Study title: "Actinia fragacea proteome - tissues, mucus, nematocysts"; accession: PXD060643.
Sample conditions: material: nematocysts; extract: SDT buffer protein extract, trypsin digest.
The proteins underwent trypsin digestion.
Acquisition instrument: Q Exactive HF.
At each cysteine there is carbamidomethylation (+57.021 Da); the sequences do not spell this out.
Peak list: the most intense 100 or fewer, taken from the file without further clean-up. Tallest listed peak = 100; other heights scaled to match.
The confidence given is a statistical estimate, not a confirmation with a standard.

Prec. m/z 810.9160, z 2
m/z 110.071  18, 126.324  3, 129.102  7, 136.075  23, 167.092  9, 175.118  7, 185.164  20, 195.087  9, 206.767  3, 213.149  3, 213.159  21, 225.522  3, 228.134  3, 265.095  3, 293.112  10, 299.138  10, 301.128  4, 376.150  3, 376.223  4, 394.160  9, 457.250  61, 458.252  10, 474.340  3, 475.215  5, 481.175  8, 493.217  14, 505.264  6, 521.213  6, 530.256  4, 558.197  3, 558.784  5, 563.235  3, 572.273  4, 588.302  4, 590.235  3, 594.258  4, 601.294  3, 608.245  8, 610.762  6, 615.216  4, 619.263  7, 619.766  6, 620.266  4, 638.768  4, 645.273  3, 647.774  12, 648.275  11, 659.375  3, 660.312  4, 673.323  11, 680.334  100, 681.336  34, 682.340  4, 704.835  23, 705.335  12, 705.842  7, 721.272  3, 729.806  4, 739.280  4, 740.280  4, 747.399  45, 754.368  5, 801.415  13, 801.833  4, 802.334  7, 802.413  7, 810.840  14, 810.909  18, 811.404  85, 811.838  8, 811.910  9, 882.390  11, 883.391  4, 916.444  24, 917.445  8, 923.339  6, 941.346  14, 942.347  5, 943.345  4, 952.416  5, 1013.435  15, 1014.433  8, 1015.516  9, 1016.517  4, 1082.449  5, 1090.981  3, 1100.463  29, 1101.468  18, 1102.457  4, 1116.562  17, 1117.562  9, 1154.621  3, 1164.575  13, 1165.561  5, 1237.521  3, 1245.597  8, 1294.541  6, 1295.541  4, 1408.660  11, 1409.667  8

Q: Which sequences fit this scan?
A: IVYETVDKTDPNAR (99%)

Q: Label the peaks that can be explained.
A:
175.118: y(1)
457.250: y(4)
572.273: y(5)
673.323: y(6)
801.415: y(7)
916.444: y(8)
1015.516: y(9)
1116.562: y(10)
558.784: y(10)²⁺
1245.597: y(11)
1408.660: y(12)
704.835: y(12)²⁺
754.368: y(13)²⁺
213.159: b(2)
376.223: b(3)
505.264: b(4)
1164.575: b(10)
588.302: b(5)-H2O
185.164: a(2)
810.909: precursor²⁺
376.150: YET-H2O internal
394.160: YET internal
136.075: immonium Y
458.252: y(4) iso1
705.335: y(12)²⁺ iso1
705.842: y(12)²⁺ iso2
802.413: y(7) iso1
917.445: y(8) iso1
1016.517: y(9) iso1
1117.562: y(10) iso1
1409.667: y(12) iso1

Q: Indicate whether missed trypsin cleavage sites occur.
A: 1 missed, following K8.

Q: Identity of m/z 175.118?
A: m/z 175.118 is labelled y(1), which refers to the last residue (R), charge 1+.

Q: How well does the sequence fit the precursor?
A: Taking 810.9150 as the calculated m/z, the error equals +1.2 ppm.

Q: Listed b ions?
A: b2, b3, b4 and b10.